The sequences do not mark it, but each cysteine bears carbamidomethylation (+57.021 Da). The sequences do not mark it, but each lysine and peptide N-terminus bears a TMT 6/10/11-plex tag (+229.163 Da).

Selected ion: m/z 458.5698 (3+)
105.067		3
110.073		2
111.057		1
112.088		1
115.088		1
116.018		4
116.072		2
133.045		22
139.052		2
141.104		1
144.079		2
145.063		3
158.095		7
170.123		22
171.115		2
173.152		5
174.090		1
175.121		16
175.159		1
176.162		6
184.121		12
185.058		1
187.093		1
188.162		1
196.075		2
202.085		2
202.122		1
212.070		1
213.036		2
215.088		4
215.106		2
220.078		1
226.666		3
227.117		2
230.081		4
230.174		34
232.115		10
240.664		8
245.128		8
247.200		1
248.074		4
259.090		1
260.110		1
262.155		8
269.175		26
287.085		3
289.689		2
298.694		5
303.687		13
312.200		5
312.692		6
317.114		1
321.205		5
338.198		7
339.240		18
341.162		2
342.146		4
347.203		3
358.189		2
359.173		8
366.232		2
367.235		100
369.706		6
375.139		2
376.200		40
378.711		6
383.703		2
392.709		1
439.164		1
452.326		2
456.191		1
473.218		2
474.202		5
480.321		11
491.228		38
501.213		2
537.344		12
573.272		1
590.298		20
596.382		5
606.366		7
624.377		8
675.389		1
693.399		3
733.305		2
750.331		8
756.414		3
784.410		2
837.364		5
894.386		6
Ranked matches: {"HLGSCVDNSR": "confident"}
Mods: only the fixed ones | Monoisotopic mass: 1372.6720 Da | Precursor mass error: +11.3 ppm | Matched intensity: 80% | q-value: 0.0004 | Protein match: Carbon monoxide dehydrogenase (Dhaf_2798, B8FXA3) | Protein positions: 544-553 | Organism: Desulfitobacterium hafniense | Termini: one end was not made by the enzyme | Order not fixed by the main ion series: none
Fragment matches: 175.121 y1; 262.155 y2; 376.200 y3; 491.228 y4; 590.298 y5; 750.331 y6; 837.364 y7; 894.386 y8; 367.235 b1; 184.121 b1(2+); 480.321 b2; 240.664 b2(2+); 537.344 b3; 269.175 b3(2+); 624.377 b4; 312.692 b4(2+); 784.410 b5; 392.709 b5(2+); 158.095 y1-17; 245.128 y2-17; 358.189 y3-18; 359.173 y3-17; 473.218 y4-18; 474.202 y4-17; 573.272 y5-17; 733.305 y6-17; 606.366 b4-18; 303.687 b4-18(2+); 383.703 b5-18(2+); 339.240 a1; 452.326 a2; 596.382 a4; 756.414 a5; 145.063 GS internal; 171.115 LG internal; 174.090 NS-28 internal; 202.085 NS internal; 215.106 VD internal; 220.078 SC-28 internal; 230.081 DN internal; 232.115 CV-28 internal; 248.074 SC internal; 260.110 CV internal; 317.114 DNS internal; 375.139 CVD internal; 110.073 immonium H; 112.088 immonium R-17; 133.045 immonium C(cam); 230.174 intact tag

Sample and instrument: The sample was taken from Desulfitobacterium hafniense DCB-2. Experimental condition: strain: DCB-2; material: cells; extract: OFF-Gel peptide fraction; fraction: 09. Peptides were generated by digestion with trypsin. The spectra come from Orbitrap Fusion Lumos, and fragmentation was by HCD.